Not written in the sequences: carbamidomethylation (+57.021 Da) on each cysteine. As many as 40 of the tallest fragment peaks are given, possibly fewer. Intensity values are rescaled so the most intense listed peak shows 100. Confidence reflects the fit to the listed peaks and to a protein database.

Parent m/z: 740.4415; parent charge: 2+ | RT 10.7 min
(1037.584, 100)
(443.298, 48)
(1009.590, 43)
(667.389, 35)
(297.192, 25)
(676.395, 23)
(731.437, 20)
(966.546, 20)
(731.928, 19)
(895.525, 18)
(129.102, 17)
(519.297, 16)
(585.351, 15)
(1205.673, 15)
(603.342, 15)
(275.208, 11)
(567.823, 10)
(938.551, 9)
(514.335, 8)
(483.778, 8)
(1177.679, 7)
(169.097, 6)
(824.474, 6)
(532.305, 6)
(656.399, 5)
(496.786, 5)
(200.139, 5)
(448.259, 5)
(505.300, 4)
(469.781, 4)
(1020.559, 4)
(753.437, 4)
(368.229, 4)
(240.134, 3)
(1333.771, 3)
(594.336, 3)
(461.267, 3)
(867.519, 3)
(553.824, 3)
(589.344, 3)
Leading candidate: RAASAKPAAAAAPAKK - 99%
Mods: none
Mass error: +0.2 ppm
Explained intensity: 86%
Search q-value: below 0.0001
Organism: Toxoplasma gondii
Observed mass: 1478.868 Da
Peak labels:
(1037.584, 100) (b12)
(443.298, 48) (y4)
(1009.590, 43) (a12)
(667.389, 35) (b15++)
(297.192, 25) (internal-AKP)
(676.395, 23) (?)
(731.437, 20) (precursor-H2O++)
(966.546, 20) (b11)
(731.928, 19) (precursor-NH3++)
(895.525, 18) (?)
(129.102, 17) (y1-H2O)
(519.297, 16) (b12++)
(585.351, 15) (b6)
(1205.673, 15) (b14)
(603.342, 15) (b14++)
(275.208, 11) (y2)
(567.823, 10) (b13++)
(938.551, 9) (a11)
(514.335, 8) (y5)
(483.778, 8) (b11++)
(1177.679, 7) (a14)
(169.097, 6) (internal-PA)
(824.474, 6) (b9)
(532.305, 6) (?)
(656.399, 5) (?)
(496.786, 5) (?)
(200.139, 5) (internal-AK)
(448.259, 5) (b10++)
(505.300, 4) (?)
(469.781, 4) (?)
(1020.559, 4) (b12-NH3)
(753.437, 4) (b8)
(368.229, 4) (internal-AKPA)
(240.134, 3) (internal-PAA)
(1333.771, 3) (b15)
(594.336, 3) (b14-H2O++)
(461.267, 3) (?)
(867.519, 3) (?)
(553.824, 3) (?)
(589.344, 3) (?)

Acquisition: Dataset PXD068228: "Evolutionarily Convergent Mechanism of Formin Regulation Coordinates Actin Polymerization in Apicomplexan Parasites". Species: Toxoplasma gondii ME49. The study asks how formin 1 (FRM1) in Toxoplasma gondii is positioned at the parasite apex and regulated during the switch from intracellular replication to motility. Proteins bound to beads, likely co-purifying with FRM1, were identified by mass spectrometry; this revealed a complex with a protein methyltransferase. Conditions of this sample: strain: ME49; extract: in-gel tryptic digest. enzyme=trypsin. Instrument | Orbitrap Eclipse.